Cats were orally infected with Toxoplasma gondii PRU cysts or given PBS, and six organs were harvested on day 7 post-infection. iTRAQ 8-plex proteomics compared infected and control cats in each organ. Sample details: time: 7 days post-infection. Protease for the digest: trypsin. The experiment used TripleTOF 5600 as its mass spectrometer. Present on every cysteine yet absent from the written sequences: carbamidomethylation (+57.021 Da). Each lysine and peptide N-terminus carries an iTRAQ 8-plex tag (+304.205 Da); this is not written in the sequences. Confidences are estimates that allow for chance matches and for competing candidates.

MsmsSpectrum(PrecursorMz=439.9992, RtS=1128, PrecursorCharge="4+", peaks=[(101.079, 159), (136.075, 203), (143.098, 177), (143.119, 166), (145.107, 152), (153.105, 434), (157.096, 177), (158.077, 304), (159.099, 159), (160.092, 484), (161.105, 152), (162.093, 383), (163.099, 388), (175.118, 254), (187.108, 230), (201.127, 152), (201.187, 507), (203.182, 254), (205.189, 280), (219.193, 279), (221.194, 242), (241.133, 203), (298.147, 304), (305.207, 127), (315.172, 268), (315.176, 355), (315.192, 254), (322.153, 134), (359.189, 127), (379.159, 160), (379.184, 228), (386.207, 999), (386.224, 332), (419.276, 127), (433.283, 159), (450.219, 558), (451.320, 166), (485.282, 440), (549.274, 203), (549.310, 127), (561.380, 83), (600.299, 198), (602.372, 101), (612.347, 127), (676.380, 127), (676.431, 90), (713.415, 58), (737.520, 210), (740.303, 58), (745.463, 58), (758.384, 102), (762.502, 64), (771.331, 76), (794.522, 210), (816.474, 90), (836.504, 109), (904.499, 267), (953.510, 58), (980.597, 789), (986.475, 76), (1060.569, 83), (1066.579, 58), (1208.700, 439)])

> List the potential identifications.
1) KGADLDVAGM(ox)R (99%)

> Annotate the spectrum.
175.118 is y1; 315.176 is y3-CH4SO; 322.153 is y2; 433.283 is b3^2+; 450.219 is y4; 485.282 is y5-CH4SO; 549.274 is y5; 737.520 is b1; 794.522 is b2; 980.597 is b4; 1208.700 is b6

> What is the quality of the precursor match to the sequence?
The m/z should be 440.0013 in theory, so the error is -4.9 ppm.

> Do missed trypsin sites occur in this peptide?
Yes: after K1 (1 in all).

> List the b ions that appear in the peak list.
b1, b2, b3, b4 and b6.